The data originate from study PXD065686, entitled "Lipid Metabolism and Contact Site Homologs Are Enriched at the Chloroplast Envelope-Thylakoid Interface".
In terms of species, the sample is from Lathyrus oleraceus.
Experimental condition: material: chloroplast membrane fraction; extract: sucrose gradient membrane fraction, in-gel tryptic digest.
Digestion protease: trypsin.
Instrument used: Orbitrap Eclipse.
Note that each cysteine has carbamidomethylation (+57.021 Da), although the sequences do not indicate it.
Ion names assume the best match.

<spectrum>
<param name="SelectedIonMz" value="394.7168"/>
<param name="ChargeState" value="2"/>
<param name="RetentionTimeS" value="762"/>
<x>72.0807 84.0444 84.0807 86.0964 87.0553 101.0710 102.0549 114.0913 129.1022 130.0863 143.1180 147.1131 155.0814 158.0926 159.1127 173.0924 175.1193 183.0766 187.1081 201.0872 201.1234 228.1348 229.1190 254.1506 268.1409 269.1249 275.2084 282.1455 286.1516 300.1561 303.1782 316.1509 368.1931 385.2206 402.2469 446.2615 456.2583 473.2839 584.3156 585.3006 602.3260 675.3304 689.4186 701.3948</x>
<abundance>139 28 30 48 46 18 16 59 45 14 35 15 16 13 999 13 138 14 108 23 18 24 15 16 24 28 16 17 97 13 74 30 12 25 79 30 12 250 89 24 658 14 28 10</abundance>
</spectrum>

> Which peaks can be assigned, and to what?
[(175.1193, "y1"), (303.1782, "y2"), (402.2469, "y3"), (473.2839, "y4"), (602.3260, "y5"), (701.3948, "y6"), (187.1081, "b2"), (316.1509, "b3"), (158.0926, "y1-NH3"), (286.1516, "y2-NH3"), (385.2206, "y3-NH3"), (456.2583, "y4-NH3"), (584.3156, "y5-H2O"), (585.3006, "y5-NH3"), (159.1127, "a2"), (173.0924, "int(EA-CO)"), (183.0766, "int(EA-H2O)"), (201.0872, "int(EA)"), (201.1234, "int(VE-CO)"), (228.1348, "int(VQ)"), (229.1190, "int(VE)"), (282.1455, "int(VEA-H2O)"), (300.1561, "int(VEA)"), (72.0807, "immonium V"), (84.0444, "immonium E-H2O"), (101.0710, "immonium Q"), (102.0549, "immonium E")]

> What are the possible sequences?
SVEAVQR (secure)